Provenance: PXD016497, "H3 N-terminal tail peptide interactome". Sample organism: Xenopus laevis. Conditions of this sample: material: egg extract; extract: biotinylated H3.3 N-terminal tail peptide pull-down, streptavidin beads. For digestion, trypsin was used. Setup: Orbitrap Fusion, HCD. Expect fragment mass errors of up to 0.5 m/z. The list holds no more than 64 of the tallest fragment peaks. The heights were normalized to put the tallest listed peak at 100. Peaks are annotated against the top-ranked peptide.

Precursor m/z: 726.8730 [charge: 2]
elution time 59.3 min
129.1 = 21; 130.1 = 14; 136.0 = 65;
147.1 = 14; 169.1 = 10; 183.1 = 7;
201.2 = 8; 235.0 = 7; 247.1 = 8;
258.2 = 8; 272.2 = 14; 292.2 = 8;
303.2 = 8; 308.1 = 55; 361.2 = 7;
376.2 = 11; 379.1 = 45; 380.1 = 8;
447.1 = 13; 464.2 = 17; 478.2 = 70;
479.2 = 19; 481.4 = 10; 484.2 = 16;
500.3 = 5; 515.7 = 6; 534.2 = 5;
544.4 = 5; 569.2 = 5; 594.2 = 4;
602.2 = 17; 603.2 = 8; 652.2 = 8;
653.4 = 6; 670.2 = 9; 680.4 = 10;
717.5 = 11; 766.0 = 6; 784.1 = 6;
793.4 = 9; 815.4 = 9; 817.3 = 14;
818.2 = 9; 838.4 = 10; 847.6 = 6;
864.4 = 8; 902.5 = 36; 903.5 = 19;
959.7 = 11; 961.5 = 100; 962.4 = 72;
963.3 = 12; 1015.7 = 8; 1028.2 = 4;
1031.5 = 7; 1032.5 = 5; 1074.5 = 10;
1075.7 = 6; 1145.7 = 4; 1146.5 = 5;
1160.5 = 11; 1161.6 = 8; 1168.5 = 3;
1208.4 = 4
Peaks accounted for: 129.1: y1-H2O+, 136.0: imm. Y, 147.1: y1+, 292.2: y2-H2O+, 308.1: b3+, 361.2: b4-H2O+, 379.1: b4+, 380.1: b4+ isotope, 464.2: a5+, 478.2: y4+, 479.2: y4+ isotope, 481.4: y9++, 680.4: y6+, 793.4: y7+, 864.4: y8+, 961.5: y9+, 962.4: y9+ isotope, 1074.5: y10+, 1145.7: y11+
Proposed peptide: SGYALPALSDPAYK
Conf.: 99%
Modifications: none
Formula: C67H101N15O21
Theoretical neutral mass: 1451.7296 Da
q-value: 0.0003
Protein: ecdysoneless Cell cycle regulator S homeolog isoform X1 (ecd.S, A0A1L8FF12)
Species: Xenopus laevis